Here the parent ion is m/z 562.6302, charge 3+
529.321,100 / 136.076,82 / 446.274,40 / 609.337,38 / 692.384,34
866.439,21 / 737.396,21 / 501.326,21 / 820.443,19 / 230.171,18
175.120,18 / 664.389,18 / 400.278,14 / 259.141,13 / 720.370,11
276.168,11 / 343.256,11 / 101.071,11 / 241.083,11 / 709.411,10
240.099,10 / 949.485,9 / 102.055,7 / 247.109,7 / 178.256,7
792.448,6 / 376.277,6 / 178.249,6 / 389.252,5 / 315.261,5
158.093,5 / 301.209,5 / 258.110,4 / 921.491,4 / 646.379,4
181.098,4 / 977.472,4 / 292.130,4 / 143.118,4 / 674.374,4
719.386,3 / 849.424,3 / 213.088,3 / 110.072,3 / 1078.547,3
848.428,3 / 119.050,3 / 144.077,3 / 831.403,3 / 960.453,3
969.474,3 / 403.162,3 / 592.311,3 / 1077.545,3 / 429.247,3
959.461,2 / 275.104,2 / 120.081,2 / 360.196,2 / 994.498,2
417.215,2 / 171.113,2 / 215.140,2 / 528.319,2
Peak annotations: {"y1 +R": 175.120, "y2 +T": 276.168, "y3 +I": 389.252, "y4 +G": 446.274, "y5 +Y": 609.337, "y6 +Q": 737.396, "y7 +E": 866.439, "y8 +Q": 994.498, "b1 +[+229.1629]-L": 343.256, "b2 +G": 400.278, "b3 +E": 529.321, "b4 +Y": 692.384, "b5 +Q": 820.443, "b6 +E": 949.485, "b7 +Q": 1077.545, "y1-NH3": 158.093, "y2-NH3": 259.141, "y4-NH3": 429.247, "y5-NH3": 592.311, "y6-H2O": 719.386, "y6-NH3": 720.370, "y6-H2O++": 360.196, "y7-H2O": 848.428, "y8-NH3": 977.472, "b4-H2O": 674.374, "a1": 315.261, "a3": 501.326, "a4": 664.389, "a5": 792.448, "a6": 921.491, "GI-CO internal": 143.118, "GI internal": 171.113, "IT internal": 215.140, "QE-H2O internal": 240.099, "QE internal": 258.110, "YQ internal": 292.130, "Imm-Q": 101.071, "Imm-E": 102.055, "Imm-Y": 136.076, "whole tag": 230.171, "y7-H2O 13C": 849.424, "b7 13C": 1078.547}
Rank 1: [+229.1629]-LGEYQEQYGITR 0.99
Monoisotopic mass: 1684.8623 Da
Error: +3.8 ppm
Intensity explained: 87%
Bonds covered: 11 of 11
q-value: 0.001
Protein match: DUF881 domain-containing protein (Dhaf_0147, B8FZD2)
Location: 196-207
Measured neutral mass: 1684.869 Da
Order taken from the database: none

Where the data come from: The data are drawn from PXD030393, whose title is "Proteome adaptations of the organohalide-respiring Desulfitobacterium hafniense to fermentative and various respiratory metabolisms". The sample under study is from Desulfitobacterium hafniense DCB-2. Sample conditions: strain: DCB-2; material: cells; extract: OFF-Gel peptide fraction; fraction: 02. enzyme=trypsin. The instrument was Orbitrap Fusion Lumos, and the fragmentation method was HCD.